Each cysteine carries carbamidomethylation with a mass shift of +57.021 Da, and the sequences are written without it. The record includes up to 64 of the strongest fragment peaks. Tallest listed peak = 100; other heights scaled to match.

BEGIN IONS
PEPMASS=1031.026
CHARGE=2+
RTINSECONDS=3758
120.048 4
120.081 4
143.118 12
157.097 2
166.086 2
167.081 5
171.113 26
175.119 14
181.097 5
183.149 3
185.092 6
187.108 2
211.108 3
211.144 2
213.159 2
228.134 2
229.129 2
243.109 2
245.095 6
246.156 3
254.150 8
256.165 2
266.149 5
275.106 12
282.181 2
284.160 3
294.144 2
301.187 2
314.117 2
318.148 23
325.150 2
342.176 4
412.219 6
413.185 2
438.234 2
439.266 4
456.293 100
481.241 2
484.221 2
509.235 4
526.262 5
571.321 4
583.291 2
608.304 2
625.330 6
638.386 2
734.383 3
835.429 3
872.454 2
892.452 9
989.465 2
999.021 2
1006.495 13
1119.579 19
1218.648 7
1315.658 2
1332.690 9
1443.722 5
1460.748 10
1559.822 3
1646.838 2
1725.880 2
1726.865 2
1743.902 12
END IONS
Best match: AVM[Oxidation]PSVQNVLNGTYDPLAR (99%)
Modified residues: oxidation on M3
Molecular formula: C89H145N25O29S
Matched intensity: 88%
Protein: Protein SphX (sphX, P39665)
Residues: 239-257
Species: Synechococcus elongatus
Residues whose order the peaks leave open: A1-V2, P16-L17
Marked peaks: 456.293 = y4; 171.113 = b2; 318.148 = b3; 1119.579 = y10; 175.119 = y1; 1006.495 = y9; 1743.902 = y16; 143.118 = a2; 1460.748 = y13; 1332.690 = y12; 892.452 = y8; 254.150 = b3-CH4SO; 1218.648 = y11; 412.219 = int. PSVQ; 245.095 = int. M[Oxidation]P; 185.092 = int. PS; 625.330 = int. PSVQNV; 1443.722 = y13-NH3; 266.149 = int. PSV-H2O; 526.262 = int. PSVQN; 167.081 = int. PS-H2O; 439.266 = y4-NH3; 342.176 = int. VQN; 571.321 = y5; 734.383 = y6; 246.156 = y2; 1559.822 = y14; 284.160 = int. PSV; 183.149 = int. PL-CO; 835.429 = y7; 243.109 = int. QN; 999.021 = precursor-CH4SO^2; 229.129 = y2-NH3; 989.465 = y9-NH3; 211.144 = int. PL; 1726.865 = y16-NH3; 228.134 = int. VQ; 213.159 = int. VL; 872.454 = y16^2; 157.097 = int. PS-CO; 1315.658 = y12-NH3; 1646.838 = y15; 583.291 = b6-H2O; 484.221 = b5-H2O; 282.181 = int. PLA; 438.234 = b5-CH4SO; 1725.880 = y16-H2O; 187.108 = int. SV

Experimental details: Species of origin: Synechococcus elongatus PCC 7942 = FACHB-805. The protease used was trypsin. The experiment used Q Exactive as its mass spectrometer.